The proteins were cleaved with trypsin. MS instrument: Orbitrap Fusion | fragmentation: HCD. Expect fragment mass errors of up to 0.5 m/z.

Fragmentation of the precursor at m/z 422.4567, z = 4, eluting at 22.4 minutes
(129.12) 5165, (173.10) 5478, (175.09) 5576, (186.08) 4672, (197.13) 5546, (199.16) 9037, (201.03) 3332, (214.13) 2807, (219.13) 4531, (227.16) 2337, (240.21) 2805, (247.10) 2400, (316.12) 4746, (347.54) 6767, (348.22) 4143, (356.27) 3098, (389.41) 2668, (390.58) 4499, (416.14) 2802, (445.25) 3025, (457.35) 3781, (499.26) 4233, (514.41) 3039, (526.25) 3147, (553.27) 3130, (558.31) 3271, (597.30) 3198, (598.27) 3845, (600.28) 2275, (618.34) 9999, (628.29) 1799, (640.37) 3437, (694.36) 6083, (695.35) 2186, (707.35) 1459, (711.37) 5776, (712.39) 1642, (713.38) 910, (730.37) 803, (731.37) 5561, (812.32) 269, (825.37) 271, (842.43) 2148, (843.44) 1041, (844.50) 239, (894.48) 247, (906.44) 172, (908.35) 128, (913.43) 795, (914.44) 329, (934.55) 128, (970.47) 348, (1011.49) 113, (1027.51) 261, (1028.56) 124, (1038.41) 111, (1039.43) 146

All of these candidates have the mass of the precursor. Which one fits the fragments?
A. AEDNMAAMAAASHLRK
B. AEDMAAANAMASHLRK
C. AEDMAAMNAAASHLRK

Pick B, AEDMAAANAMASHLRK.

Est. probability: 0.99
Explained peaks: 416.14: y3 +LRK, 553.27: y4 +H, 640.37: y5 +S, 711.37: y6 +A, 356.27: y6++, 842.43: y7 +M, 913.43: y8 +A, 457.35: y8++, 1027.51: y9 +N, 514.41: y9++, 390.58: y11+++ +AA, 201.03: b2 +AE, 316.12: b3 +D, 129.12: y1-H2O, 825.37: y7-NH3, 173.10: a2, 712.39: y6 13C, 843.44: y7 13C, 914.44: y8 13C, 1028.56: y9 13C